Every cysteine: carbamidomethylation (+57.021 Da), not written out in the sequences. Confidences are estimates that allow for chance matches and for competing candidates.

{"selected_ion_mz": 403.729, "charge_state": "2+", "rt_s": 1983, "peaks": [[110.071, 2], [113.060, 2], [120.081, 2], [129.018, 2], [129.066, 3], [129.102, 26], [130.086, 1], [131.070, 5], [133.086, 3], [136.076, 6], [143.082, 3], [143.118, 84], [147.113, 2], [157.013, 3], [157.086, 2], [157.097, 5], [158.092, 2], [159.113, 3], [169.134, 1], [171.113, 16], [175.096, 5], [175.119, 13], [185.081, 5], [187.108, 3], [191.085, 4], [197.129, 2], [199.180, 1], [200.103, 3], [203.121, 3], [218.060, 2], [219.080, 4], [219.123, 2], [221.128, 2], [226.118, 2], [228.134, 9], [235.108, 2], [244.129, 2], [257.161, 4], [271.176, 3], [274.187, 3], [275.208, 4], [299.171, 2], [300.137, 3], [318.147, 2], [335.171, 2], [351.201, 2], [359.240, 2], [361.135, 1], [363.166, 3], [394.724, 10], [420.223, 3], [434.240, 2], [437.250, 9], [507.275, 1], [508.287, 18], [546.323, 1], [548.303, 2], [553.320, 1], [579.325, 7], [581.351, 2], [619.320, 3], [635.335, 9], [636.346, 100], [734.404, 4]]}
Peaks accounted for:
ion	m/z
internal GA	129.066
Imm-Y	136.076
internal AA	143.082
a(2)	143.118
y(1)-NH3	158.092
b(2)	171.113
y(1)	175.119
internal GAA	200.103
b(3)	228.134
internal AY	235.108
y(2)-NH3	257.161
a(4)	271.176
y(2)	274.187
b(4)	299.171
internal GAAY	363.166
prec-H2O++	394.724
y(3)-NH3	420.223
y(3)	437.250
y(4)	508.287
y(5)	579.325
y(6)-NH3	619.320
y(6)	636.346
Suggested sequence: GIGAAYVR - confident
Modifications: none; Elemental formula: C36H59N11O10; Calculated monoisotopic mass: 805.4446 Da; Share of listed intensity explained: 69%; Bond coverage: 6 of 7; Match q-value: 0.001; From protein: cysteine desulfurase (A0A0F7SNJ2); Neutral mass: 805.443 Da

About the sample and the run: Material from Phaffia rhodozyma was analysed. Recorded for this sample: strain: CBS 6938; material: cells; time: 12 h culture; extract: K-ε-GG ubiquitin remnant peptide enrichment. The proteins were cleaved with trypsin. Fragmentation was carried out by HCD, with Q Exactive HF-X as the instrument.